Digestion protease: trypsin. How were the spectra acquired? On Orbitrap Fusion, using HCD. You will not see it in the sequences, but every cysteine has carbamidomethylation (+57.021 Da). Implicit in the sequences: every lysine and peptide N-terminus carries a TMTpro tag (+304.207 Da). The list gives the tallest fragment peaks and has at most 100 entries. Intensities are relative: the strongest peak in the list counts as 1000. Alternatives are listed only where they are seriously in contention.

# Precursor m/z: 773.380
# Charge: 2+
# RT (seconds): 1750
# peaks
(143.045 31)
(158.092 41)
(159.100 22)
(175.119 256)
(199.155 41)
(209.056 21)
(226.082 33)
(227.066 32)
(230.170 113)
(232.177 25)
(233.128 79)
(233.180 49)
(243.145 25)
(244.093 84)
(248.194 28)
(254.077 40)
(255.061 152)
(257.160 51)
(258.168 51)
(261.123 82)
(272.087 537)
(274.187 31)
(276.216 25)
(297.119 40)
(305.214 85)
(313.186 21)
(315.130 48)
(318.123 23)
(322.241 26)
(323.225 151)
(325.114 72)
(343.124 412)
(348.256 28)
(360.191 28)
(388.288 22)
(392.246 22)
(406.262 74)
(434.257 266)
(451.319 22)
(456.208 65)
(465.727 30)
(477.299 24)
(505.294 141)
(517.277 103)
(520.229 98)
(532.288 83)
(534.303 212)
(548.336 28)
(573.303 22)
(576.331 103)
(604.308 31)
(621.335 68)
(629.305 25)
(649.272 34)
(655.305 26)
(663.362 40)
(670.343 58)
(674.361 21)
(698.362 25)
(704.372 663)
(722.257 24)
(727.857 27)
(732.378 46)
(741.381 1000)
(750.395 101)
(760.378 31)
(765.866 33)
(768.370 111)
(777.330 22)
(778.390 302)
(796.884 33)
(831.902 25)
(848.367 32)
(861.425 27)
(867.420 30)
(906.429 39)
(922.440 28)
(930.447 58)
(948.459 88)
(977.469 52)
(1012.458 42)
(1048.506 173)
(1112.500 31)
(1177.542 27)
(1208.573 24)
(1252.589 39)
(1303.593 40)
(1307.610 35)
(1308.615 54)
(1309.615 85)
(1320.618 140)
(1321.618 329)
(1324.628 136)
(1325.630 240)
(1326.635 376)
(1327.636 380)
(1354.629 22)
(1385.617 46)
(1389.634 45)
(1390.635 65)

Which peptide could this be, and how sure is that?
EAASDM[Oxidation]SPYVR
How sure: 0.99

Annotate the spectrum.
y1-NH3 (158.09), y1 (175.12), y2-NH3 (257.16), y2 (274.19), cleaved tag (305.21), PYV internal (360.19), a1 (406.26), b1 (434.26), a2 (477.30), b2 (505.29), y4-NH3 (517.28), y4 (534.30), a3 (548.34), b3 (576.33), y5-NH3 (604.31), y5 (621.34), b4 (663.36), y6-CH4SO (704.37), precursor-CH4SO 2+ (741.38), a5 (750.40), b5-H2O (760.38), y6 (768.37), b5 (778.39), b6-CH4SO (861.43), y8-CH4SO (906.43), b7-CH4SO (948.46), y9-CH4SO (977.47), b7 (1012.46), y10-CH4SO (1048.51), y10 (1112.50), b9-CH4SO (1208.57)

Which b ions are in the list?
b1, b2, b3, b4, b5 and b7.